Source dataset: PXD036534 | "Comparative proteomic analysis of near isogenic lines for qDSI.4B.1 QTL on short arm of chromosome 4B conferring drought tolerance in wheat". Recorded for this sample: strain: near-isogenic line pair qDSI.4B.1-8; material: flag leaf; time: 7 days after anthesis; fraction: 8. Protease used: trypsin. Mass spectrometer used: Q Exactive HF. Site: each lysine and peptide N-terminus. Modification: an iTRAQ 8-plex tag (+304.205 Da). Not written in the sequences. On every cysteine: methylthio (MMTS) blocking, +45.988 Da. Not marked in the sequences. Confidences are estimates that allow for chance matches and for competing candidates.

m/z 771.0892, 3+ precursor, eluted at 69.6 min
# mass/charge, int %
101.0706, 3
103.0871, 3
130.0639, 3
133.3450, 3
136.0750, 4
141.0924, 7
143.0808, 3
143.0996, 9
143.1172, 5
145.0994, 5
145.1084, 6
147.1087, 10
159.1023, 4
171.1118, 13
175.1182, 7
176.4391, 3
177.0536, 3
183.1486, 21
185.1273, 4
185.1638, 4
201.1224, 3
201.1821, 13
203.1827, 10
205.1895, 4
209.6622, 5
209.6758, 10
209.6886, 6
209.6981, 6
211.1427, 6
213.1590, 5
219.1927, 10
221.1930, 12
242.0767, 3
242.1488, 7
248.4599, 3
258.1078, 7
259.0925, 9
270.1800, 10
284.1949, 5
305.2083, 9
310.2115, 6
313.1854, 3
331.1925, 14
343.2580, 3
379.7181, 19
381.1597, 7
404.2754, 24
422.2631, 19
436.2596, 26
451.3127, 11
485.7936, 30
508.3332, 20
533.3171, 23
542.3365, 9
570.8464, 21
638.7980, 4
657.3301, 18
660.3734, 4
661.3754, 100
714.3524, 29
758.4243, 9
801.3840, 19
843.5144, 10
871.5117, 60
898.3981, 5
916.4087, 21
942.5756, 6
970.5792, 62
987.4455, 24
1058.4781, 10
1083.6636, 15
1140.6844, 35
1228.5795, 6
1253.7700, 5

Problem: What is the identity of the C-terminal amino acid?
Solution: Lysine [K].

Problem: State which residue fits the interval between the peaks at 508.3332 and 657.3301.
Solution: A residue mass of 148.9969, that of cysteine (C) with methylthio (MMTS) blocking, matches the observed gap of 148.9969.

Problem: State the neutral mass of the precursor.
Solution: 2310.246 Da = 3 × (m/z − 1.00728).

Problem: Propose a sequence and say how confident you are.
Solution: VEQPIVIGLAADSGCGK (99%)

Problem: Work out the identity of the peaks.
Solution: {"101.0706": "Q immonium", "143.0808": "int AA", "143.1172": "int IG-CO", "171.1118": "int IG", "183.1486": "int PI-CO", "185.1273": "int LA", "185.1638": "int IV-CO", "211.1427": "int PI", "213.1590": "int IV", "242.1488": "int GLA", "258.1078": "int EQ", "270.1800": "int VIG", "284.1949": "int IGL", "305.2083": "intact tag", "310.2115": "int PIV", "313.1854": "int GLAA", "404.2754": "b1+", "451.3127": "y1+", "508.3332": "y2+", "533.3171": "b2+", "657.3301": "y3+", "661.3754": "b3+", "714.3524": "y4+", "758.4243": "b4+", "801.3840": "y5+", "843.5144": "a5+", "871.5117": "b5+", "898.3981": "y6-H2O+", "916.4087": "y6+", "970.5792": "b6+", "987.4455": "y7+", "1058.4781": "y8+", "1083.6636": "b7+", "1140.6844": "b8+", "1228.5795": "y10+", "1253.7700": "b9+"}

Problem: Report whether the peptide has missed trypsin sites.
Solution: No missed sites.

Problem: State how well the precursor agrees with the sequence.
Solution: The computed m/z is 771.0918; the error is therefore -3.4 ppm.

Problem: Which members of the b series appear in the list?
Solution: b1, b2, b3, b4, b5, b6, b7, b8 and b9.

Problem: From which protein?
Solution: Phosphoribulokinase, chloroplastic (P26302), residues 55 to 71; number of other genes with the same peptide: 2.